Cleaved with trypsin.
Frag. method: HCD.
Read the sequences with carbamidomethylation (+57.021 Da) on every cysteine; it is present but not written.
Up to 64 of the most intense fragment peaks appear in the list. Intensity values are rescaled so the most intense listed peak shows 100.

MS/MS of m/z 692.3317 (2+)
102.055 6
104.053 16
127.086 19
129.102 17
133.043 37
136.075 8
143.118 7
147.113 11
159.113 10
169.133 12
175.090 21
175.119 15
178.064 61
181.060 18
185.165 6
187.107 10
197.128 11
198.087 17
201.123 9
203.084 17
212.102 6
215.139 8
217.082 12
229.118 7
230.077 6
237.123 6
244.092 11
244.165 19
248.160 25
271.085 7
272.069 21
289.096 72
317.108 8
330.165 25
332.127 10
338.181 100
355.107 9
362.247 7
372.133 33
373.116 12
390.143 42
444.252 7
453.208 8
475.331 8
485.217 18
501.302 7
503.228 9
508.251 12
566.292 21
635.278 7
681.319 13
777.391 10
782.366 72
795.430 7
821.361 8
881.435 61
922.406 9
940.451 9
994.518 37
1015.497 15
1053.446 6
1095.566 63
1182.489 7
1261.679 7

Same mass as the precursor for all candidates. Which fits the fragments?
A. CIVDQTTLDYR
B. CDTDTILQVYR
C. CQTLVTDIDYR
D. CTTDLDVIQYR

C fits best. Count the b and y ions that match: 4 for A, 2 for B, 12 for C and 2 for D.

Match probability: 0.99
Explained peaks: 338.181 (y2), 782.366 (y6), 289.096 (b2), 1095.566 (y9), 881.435 (y7), 390.143 (b3), 994.518 (y8), 133.043 (a1), 372.133 (b3-H2O), 330.165 (internal-TDI), 566.292 (y4), 272.069 (b2-NH3), 485.217 (b4-H2O), 175.119 (y1), 681.319 (y5), 373.116 (b3-NH3), 217.082 (internal-TD), 197.128 (internal-TL-H2O), 201.123 (internal-VT), 503.228 (b4), 136.075 (imm. Y), 215.139 (internal-TL), 453.208 (y3), 271.085 (b2-H2O), 229.118 (internal-DI)